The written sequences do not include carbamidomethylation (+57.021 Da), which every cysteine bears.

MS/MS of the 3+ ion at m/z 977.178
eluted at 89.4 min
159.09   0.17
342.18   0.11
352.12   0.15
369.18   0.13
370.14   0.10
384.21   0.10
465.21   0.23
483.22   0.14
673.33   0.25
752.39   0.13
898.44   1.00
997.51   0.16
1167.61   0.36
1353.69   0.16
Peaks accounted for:
673.33,y6
898.44,y8 +PQ
997.51,y9 +V
1167.61,y11 +GI
1353.69,y12 +W
369.18,internal-PAAE
159.09,immonium W
Proposed sequence: EQLPAAEQAALAQLAAWGIVPQPANESR
Chance of being right: 60%

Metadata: The biological material was derived from Escherichia coli. Anti-FLAG pulldown with TEV elution; sulfo-SDA crosslinking (50-1000 µM) with UV stimulation at 365 nm; LysC/trypsin digestion; Superdex peptide SEC fractionation; nanoLC on 50 cm EASY-Spray C18; Orbitrap Fusion Lumos DDA with HCD; xiSEARCH. Conditions of this sample: run type: fraction series; strain: K12; material: affinity pull-down eluate from cell lysate; genotype: SPA-tagged nusG; treatment: anti-FLAG pull-down, bait NusG; extract: sulfo-SDA crosslinked tryptic peptides, peptide size exclusion fraction; fraction: SEC fraction 08. Proteolysis: trypsin. Which instrument? Orbitrap Fusion Lumos.